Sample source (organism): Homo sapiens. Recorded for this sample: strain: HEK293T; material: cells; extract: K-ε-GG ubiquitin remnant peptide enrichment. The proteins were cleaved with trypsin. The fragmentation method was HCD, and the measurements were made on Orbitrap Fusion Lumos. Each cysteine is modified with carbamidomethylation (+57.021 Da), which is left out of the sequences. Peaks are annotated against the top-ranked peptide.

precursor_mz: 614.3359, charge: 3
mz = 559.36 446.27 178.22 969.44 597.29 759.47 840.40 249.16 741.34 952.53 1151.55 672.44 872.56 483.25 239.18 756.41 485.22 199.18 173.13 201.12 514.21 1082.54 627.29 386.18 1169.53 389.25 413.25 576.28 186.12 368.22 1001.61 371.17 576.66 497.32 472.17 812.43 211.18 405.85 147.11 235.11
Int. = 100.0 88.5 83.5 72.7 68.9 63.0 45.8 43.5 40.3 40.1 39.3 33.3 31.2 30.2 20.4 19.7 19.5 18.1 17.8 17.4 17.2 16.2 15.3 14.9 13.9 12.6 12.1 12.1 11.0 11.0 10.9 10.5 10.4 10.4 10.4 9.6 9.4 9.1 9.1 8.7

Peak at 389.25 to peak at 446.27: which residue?
Observed 57.02, residue mass 57.02, matched to glycine (G).

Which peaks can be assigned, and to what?
559.36	y4
446.27	y3
969.44	b8
759.47	y6
840.40	b7
741.34	b6
1151.55	b10-H2O
672.44	y5
872.56	y7
485.22	b8^2
173.13	internal-LS-CO
201.12	internal-LS
514.21	b4
1082.54	b9
627.29	b5
389.25	y2
413.25	internal-LGK[GG]
576.28	b10-H2O^2
1001.61	y8
371.17	b6^2
147.11	y1
235.11	a2

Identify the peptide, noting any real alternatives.
DFNHINVELSLLGK[GG]K, 95%

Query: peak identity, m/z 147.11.
Peak at m/z 147.11, assigned y1: the last residue (K), charge 1+.

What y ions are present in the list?
y1, y2, y3, y4, y5, y6, y7 and y8.